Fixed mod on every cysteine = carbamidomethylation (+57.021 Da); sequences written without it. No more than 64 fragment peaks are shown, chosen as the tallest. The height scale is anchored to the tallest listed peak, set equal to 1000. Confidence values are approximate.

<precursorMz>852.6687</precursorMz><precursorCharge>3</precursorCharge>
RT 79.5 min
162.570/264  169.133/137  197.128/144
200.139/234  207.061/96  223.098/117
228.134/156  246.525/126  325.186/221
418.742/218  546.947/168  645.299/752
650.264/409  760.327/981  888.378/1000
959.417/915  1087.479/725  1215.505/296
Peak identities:
645.299: y5
760.327: y6 +D
888.378: y7 +Q
959.417: y8 +A
1087.479: y9 +Q
169.133: int(PV-28)
197.128: int(PV)
200.139: int(VQ-28)
228.134: int(VQ)
325.186: int(PVQ)
Proposed sequence: FEEEDDDDDYPVQAQDGSYYR (confidence 90%)
Monoisotopic mass: 2554.9885 Da
Error: -1.6 ppm
Matched intensity: 76%
Bond coverage: 5 of 20
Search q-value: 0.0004
Precursor neutral mass: 2554.984 Da

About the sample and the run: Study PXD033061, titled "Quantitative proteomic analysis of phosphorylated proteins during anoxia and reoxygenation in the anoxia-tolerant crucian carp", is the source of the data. Sample organism: Carassius carassius. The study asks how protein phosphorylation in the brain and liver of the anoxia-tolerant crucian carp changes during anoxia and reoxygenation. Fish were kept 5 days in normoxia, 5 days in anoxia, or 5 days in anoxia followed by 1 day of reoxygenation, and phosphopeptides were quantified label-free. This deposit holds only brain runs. Recorded for this sample: material: brain; extract: phosphopeptides (TiO2 enrichment). The proteins had been digested by trypsin. Instrument = Q Exactive.